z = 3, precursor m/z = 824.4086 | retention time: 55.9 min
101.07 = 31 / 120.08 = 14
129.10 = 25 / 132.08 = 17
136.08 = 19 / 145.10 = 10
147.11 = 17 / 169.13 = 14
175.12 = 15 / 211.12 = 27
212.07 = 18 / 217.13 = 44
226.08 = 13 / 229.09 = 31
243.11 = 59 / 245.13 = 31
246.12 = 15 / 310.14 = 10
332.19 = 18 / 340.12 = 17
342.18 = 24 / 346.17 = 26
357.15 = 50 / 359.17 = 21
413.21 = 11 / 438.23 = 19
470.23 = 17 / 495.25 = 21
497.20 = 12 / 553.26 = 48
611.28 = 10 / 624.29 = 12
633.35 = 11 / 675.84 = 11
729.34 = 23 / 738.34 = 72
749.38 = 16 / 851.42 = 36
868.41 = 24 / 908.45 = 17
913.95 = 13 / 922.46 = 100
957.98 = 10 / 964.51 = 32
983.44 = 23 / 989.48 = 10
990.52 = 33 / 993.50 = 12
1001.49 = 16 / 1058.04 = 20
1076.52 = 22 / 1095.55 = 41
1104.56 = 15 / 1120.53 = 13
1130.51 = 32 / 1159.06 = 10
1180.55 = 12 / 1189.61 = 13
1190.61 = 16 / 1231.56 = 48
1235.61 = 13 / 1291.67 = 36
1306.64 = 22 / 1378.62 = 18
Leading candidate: NNQLSAPPDKDPVMLINEYGQK
Posterior probability: 0.90
Theoretical neutral mass: 2470.2162 Da
Precursor mass error: -5.0 ppm
Explained intensity: 56%
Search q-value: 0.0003
Precursor neutral mass: 2470.204 Da
Stretches of unproven order: P7-D11, P12-V13, G20-Q21
Peaks accounted for: 922.46 y16^2, 738.34 y6, 243.11 NQ internal, 357.15 b3, 553.26 PPDKD internal, 1095.55 y9, 851.42 y7, 1291.67 y11, 964.51 y8, 245.13 ML internal, 101.07 imm. Q, 229.09 b2, 129.10 y1-18, 495.25 y4, 1058.04 y19^2, 438.23 PPDK internal, 136.08 imm. Y, 332.19 y3, 212.07 b2-17, 470.23 b4, 340.12 b3-17, 147.11 y1, 1001.49 y18^2, 913.95 y16-17^2, 624.29 y5, 1180.55 b11, 611.28 b6-17, 957.98 y17^2, 310.14 PPD internal

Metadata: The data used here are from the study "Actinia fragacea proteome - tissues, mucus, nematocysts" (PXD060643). Taxonomy: Actinia fragacea. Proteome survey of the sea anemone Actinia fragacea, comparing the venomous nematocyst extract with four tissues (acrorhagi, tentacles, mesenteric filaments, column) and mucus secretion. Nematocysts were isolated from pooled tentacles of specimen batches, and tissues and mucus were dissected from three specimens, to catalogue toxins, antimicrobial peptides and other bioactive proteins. Recorded for this sample: material: nematocysts; extract: SDT buffer protein extract, trypsin digest. Digest: trypsin. Instrument | Q Exactive HF.